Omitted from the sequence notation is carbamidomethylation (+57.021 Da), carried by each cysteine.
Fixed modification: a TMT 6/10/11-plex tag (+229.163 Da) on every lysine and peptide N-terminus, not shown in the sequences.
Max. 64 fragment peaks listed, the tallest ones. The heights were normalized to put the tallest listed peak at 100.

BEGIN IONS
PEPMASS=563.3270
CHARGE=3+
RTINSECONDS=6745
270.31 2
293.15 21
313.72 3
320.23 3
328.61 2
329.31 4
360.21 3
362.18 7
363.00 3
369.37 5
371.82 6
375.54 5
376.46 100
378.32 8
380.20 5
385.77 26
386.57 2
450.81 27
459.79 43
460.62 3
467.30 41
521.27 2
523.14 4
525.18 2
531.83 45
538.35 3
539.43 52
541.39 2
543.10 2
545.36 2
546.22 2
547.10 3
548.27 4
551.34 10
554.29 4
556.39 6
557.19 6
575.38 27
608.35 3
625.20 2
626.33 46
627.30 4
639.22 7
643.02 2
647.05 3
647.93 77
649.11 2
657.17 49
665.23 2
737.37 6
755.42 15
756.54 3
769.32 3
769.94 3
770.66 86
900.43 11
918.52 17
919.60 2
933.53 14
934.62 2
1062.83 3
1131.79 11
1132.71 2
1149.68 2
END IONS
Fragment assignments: y1 (376.46), y2 (539.43), y3 (626.33), y3^2 (313.72), y4 (755.42), y4^2 (378.32), y5 (918.52), y5^2 (459.79), b1 (329.31), b3 (556.39), b5 (770.66), b5^2 (385.77), b6 (933.53), b6^2 (467.30), b7 (1062.83), b7^2 (531.83), b8 (1149.68), b8^2 (575.38), b9^2 (657.17), y3-H2O (608.35), y4-H2O (737.37), y5-H2O (900.43), y5-H2O^2 (450.81), b3-H2O (538.35), b8-H2O (1131.79), b9-H2O^2 (647.93), y3+i (627.30), y4+i (756.54), y5+i (919.60), b6+i (934.62)
Possible sequences:
* VLNTIYESYK (secure, 99%)
Precursor error: -0.4 ppm
Explained intensity: 85%
Bond coverage: 7 of 9
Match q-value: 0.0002
From protein: Long chain acyl-CoA synthetase 7 (PAPYR_5786, A0ABQ8UL13)
Taxon: Paratrimastix pyriformis
Observed mass: 1686.959 Da
Residues the ladder does not order: L2-N3, T4-I5

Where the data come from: The sample was prepared from Paratrimastix pyriformis. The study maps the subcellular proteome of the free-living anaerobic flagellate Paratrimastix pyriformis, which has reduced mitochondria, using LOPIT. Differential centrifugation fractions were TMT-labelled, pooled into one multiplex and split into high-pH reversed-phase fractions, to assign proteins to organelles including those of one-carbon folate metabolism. Recorded for this sample: material: cells; tmt channels: differential centrifugation subcellular fractions (LOPIT). Cleavage enzyme: trypsin. The measurements used Orbitrap Fusion as the mass spectrometer and CID for fragmentation. Fragment masses are of low resolution, good to about 0.5 m/z.